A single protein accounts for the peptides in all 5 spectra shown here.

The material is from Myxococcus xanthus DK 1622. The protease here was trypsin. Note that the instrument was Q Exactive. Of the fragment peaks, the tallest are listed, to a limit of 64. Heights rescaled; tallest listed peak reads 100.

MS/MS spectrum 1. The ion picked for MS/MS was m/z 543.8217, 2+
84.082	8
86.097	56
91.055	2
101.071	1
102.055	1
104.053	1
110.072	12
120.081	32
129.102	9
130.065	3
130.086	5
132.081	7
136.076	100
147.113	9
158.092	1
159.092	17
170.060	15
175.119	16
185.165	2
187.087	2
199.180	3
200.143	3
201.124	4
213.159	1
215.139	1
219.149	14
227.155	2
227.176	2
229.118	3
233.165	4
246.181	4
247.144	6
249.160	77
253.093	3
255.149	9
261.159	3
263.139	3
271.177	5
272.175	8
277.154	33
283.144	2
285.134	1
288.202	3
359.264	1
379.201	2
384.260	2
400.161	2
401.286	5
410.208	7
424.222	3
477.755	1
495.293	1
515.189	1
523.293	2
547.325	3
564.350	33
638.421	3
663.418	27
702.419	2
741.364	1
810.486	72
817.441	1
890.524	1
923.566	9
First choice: YLFVYILR, probability 0.99
Interpreted peaks:
84.082	8	n/a
86.097	56	imm L/I
91.055	2	n/a
101.071	1	n/a
102.055	1	n/a
104.053	1	n/a
110.072	12	n/a
120.081	32	imm F
129.102	9	n/a
130.065	3	n/a
130.086	5	n/a
132.081	7	n/a
136.076	100	imm Y
147.113	9	n/a
158.092	1	y1-NH3+
159.092	17	n/a
170.060	15	n/a
175.119	16	y1+
185.165	2	n/a
187.087	2	n/a
199.180	3	internal-IL-CO
200.143	3	n/a
201.124	4	n/a
213.159	1	n/a
215.139	1	n/a
219.149	14	internal-FV-CO
227.155	2	n/a
227.176	2	internal-IL
229.118	3	n/a
233.165	4	internal-LF-CO
246.181	4	n/a
247.144	6	internal-FV
249.160	77	a2+
253.093	3	n/a
255.149	9	n/a
261.159	3	internal-LF
263.139	3	internal-VY
271.177	5	y2-NH3+
272.175	8	n/a
277.154	33	b2+
283.144	2	n/a
285.134	1	n/a
288.202	3	y2+
359.264	1	n/a
379.201	2	n/a
384.260	2	y3-NH3+
400.161	2	n/a
401.286	5	y3+
410.208	7	internal-FVY
424.222	3	b3+
477.755	1	n/a
495.293	1	a4+
515.189	1	n/a
523.293	2	b4+
547.325	3	y4-NH3+
564.350	33	y4+
638.421	3	n/a
663.418	27	y5+
702.419	2	n/a
741.364	1	n/a
810.486	72	y6+
817.441	1	n/a
890.524	1	n/a
923.566	9	y7+

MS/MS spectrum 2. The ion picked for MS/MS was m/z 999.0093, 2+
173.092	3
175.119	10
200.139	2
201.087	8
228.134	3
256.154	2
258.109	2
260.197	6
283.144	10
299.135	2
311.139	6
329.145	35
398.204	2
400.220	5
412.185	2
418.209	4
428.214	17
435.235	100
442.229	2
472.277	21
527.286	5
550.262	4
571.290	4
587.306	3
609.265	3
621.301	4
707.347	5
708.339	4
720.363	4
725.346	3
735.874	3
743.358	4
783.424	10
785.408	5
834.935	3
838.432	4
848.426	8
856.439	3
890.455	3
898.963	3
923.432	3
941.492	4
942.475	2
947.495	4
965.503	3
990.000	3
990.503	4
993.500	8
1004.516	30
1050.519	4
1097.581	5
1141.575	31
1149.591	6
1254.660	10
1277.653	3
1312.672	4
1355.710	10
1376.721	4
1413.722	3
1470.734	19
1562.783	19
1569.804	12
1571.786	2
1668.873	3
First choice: AEQVVDTLHGVQVADPYR, probability 0.99
Interpreted peaks:
173.092	3	a2+
175.119	10	y1+
200.139	2	internal-QV-CO
201.087	8	b2+
228.134	3	internal-QV
256.154	2	n/a
258.109	2	internal-EQ
260.197	6	n/a
283.144	10	n/a
299.135	2	n/a
311.139	6	b3-H2O+
329.145	35	b3+
398.204	2	n/a
400.220	5	a4+
412.185	2	n/a
418.209	4	y3-NH3+
428.214	17	b4+
435.235	100	y3+
442.229	2	internal-QVVD
472.277	21	n/a
527.286	5	b5+
550.262	4	y4+
571.290	4	y10++
587.306	3	n/a
609.265	3	n/a
621.301	4	y5+
707.347	5	n/a
708.339	4	n/a
720.363	4	y6+
725.346	3	b7-H2O+
735.874	3	y13++
743.358	4	b7+
783.424	10	n/a
785.408	5	y14++
834.935	3	y15++
838.432	4	b8-H2O+
848.426	8	y7+
856.439	3	b8+
890.455	3	y16-NH3++
898.963	3	y16++
923.432	3	n/a
941.492	4	n/a
942.475	2	n/a
947.495	4	y8+
965.503	3	a9+
990.000	3	parent-H2O++
990.503	4	parent-NH3++
993.500	8	b9+
1004.516	30	y9+
1050.519	4	b10+
1097.581	5	n/a
1141.575	31	y10+
1149.591	6	b11+
1254.660	10	y11+
1277.653	3	b12+
1312.672	4	n/a
1355.710	10	y12+
1376.721	4	b13+
1413.722	3	n/a
1470.734	19	y13+
1562.783	19	b15+
1569.804	12	y14+
1571.786	2	n/a
1668.873	3	y15+

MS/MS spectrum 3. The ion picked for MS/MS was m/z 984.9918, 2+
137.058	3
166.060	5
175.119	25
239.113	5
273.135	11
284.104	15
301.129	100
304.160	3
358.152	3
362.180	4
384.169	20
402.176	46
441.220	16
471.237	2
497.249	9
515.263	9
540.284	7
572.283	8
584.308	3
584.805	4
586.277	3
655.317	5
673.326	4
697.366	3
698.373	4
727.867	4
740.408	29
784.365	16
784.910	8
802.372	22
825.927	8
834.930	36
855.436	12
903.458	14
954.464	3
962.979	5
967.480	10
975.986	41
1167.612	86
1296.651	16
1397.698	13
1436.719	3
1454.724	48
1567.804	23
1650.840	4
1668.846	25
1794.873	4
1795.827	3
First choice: YHTLGTEPSKDTVVHER, probability 0.99
Interpreted peaks:
137.058	3	n/a
166.060	5	n/a
175.119	25	y1+
239.113	5	internal-HT
273.135	11	a2+
284.104	15	n/a
301.129	100	b2+
304.160	3	y2+
358.152	3	n/a
362.180	4	n/a
384.169	20	b3-H2O+
402.176	46	b3+
441.220	16	y3+
471.237	2	n/a
497.249	9	b4-H2O+
515.263	9	b4+
540.284	7	y4+
572.283	8	b5+
584.308	3	y10++
584.805	4	y10++ iso1
586.277	3	n/a
655.317	5	b6-H2O+
673.326	4	b6+
697.366	3	n/a
698.373	4	n/a
727.867	4	y13++
740.408	29	y6+
784.365	16	b7-H2O+
784.910	8	n/a
802.372	22	b7+
825.927	8	y15-H2O++
834.930	36	y15++
855.436	12	y7+
903.458	14	y16++
954.464	3	n/a
962.979	5	n/a
967.480	10	n/a
975.986	41	parent-H2O++
1167.612	86	y10+
1296.651	16	y11+
1397.698	13	y12+
1436.719	3	y13-H2O+
1454.724	48	y13+
1567.804	23	y14+
1650.840	4	y15-H2O+
1668.846	25	y15+
1794.873	4	b16+
1795.827	3	n/a

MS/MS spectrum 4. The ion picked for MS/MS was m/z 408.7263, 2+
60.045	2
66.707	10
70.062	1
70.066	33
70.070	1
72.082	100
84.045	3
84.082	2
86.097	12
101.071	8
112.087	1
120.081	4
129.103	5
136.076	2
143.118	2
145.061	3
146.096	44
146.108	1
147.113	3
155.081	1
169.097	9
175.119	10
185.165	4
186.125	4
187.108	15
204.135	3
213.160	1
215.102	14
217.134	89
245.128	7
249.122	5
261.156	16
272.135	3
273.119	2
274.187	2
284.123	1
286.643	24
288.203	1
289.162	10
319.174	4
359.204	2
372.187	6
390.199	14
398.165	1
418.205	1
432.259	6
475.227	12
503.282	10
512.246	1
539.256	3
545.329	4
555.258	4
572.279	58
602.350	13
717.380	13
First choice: VDVIEGGK, probability 0.99
Interpreted peaks:
60.045	2	n/a
66.707	10	n/a
70.062	1	n/a
70.066	33	n/a
70.070	1	n/a
72.082	100	imm V
84.045	3	imm E-H2O
84.082	2	imm K-NH3
86.097	12	imm L/I
101.071	8	n/a
112.087	1	n/a
120.081	4	n/a
129.103	5	y1-H2O+
136.076	2	n/a
143.118	2	n/a
145.061	3	n/a
146.096	44	n/a
146.108	1	n/a
147.113	3	y1+
155.081	1	n/a
169.097	9	n/a
175.119	10	n/a
185.165	4	n/a
186.125	4	y2-H2O+
187.108	15	a2+
204.135	3	y2+
213.160	1	n/a
215.102	14	b2+
217.134	89	n/a
245.128	7	n/a
249.122	5	n/a
261.156	16	y3+
272.135	3	n/a
273.119	2	n/a
274.187	2	n/a
284.123	1	n/a
286.643	24	n/a
288.203	1	n/a
289.162	10	n/a
319.174	4	n/a
359.204	2	n/a
372.187	6	y4-H2O+
390.199	14	y4+
398.165	1	n/a
418.205	1	n/a
432.259	6	n/a
475.227	12	n/a
503.282	10	y5+
512.246	1	n/a
539.256	3	n/a
545.329	4	n/a
555.258	4	n/a
572.279	58	n/a
602.350	13	y6+
717.380	13	y7+

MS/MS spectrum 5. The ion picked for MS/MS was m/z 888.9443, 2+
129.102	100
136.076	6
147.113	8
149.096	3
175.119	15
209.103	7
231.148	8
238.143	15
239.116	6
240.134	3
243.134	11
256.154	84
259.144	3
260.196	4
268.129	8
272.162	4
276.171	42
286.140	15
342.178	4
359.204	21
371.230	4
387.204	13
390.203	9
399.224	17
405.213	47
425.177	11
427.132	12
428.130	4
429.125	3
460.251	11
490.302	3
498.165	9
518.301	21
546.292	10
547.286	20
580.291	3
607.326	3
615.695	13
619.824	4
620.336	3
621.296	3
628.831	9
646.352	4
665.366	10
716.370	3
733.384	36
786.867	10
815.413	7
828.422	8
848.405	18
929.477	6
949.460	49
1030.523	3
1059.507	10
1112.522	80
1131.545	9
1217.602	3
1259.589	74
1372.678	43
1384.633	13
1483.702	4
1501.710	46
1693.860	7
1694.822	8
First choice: FKELFYTDSVSTPSR, probability 0.99
Interpreted peaks:
129.102	100	n/a
136.076	6	imm Y
147.113	8	n/a
149.096	3	n/a
175.119	15	y1+
209.103	7	n/a
231.148	8	n/a
238.143	15	n/a
239.116	6	n/a
240.134	3	n/a
243.134	11	internal-EL
256.154	84	n/a
259.144	3	b2-NH3+
260.196	4	n/a
268.129	8	internal-STP-H2O
272.162	4	n/a
276.171	42	b2+
286.140	15	internal-STP
342.178	4	y3-NH3+
359.204	21	y3+
371.230	4	internal-KEL
387.204	13	b3-H2O+
390.203	9	internal-ELF
399.224	17	n/a
405.213	47	b3+
425.177	11	n/a
427.132	12	n/a
428.130	4	n/a
429.125	3	n/a
460.251	11	y4+
490.302	3	a4+
498.165	9	n/a
518.301	21	b4+
546.292	10	n/a
547.286	20	y5+
580.291	3	n/a
607.326	3	n/a
615.695	13	n/a
619.824	4	n/a
620.336	3	n/a
621.296	3	y11-H2O++
628.831	9	n/a
646.352	4	y6+
665.366	10	b5+
716.370	3	n/a
733.384	36	y7+
786.867	10	n/a
815.413	7	y14++
828.422	8	b6+
848.405	18	y8+
929.477	6	b7+
949.460	49	y9+
1030.523	3	n/a
1059.507	10	n/a
1112.522	80	y10+
1131.545	9	b9+
1217.602	3	n/a
1259.589	74	y11+
1372.678	43	y12+
1384.633	13	n/a
1483.702	4	y13-H2O+
1501.710	46	y13+
1693.860	7	n/a
1694.822	8	n/a

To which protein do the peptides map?
prolyl oligopeptidase (pep, Q1DAS8).

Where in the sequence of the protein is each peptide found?
AEQVVDTLHGVQVADPYR (8-25), FKELFYTDSVSTPSR (63-77), VDVIEGGK (162-169), YHTLGTEPSKDTVVHER (206-222), YLFVYILR (240-247).

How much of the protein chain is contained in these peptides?
Residue count: 66 covered of 689 total (10%).